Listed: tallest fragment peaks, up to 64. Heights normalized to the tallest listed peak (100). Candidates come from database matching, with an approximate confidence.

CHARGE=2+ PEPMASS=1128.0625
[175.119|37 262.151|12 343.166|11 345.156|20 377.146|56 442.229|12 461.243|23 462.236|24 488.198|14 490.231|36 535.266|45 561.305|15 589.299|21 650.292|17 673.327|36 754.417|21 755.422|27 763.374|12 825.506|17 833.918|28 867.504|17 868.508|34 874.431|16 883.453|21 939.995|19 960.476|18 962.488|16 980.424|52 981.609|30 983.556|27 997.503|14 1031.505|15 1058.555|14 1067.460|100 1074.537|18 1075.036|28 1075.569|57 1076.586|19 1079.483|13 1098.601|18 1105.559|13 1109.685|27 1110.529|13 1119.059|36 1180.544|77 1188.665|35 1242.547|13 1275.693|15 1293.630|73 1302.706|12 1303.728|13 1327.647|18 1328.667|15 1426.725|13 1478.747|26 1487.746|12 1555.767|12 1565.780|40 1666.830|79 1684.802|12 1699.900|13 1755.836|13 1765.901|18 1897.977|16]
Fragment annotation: 175.12 is y1, 262.15 is y2, 377.15 is b3, 442.23 is internal NDLV, 462.24 is a4, 490.23 is b4, 535.27 is y4, 561.31 is a5, 589.30 is b5, 650.29 is y5, 673.33 is b6-NH3, 763.37 is y6, 833.92 is y14^2, 883.45 is y15^2, 940.00 is y16^2, 962.49 is b8, 980.42 is y8, 1058.56 is b9-NH3, 1067.46 is y9, 1075.57 is b9, 1119.06 is precursor-H2O^2, 1180.54 is y10, 1188.67 is b10, 1275.69 is b11, 1293.63 is y11, 1478.75 is y12, 1565.78 is y13, 1666.83 is y14, 1765.90 is y15
Proposed peptide: FNDLVTSK(+57.02)LLSGC(+57.02)LDC(+57.02)LSR
Match probability: 90%
Explained intensity: 63%
Backbone bonds with an ion: 14 of 18
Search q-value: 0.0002
Neutral mass: 2254.110 Da
Residues whose order the peaks leave open: F1-D3, G12-C13, C16-L17

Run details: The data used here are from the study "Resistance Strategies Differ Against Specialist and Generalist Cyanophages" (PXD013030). Protein cleavage by trypsin. Peptides were fragmented with HCD and the spectra were recorded on Q Exactive.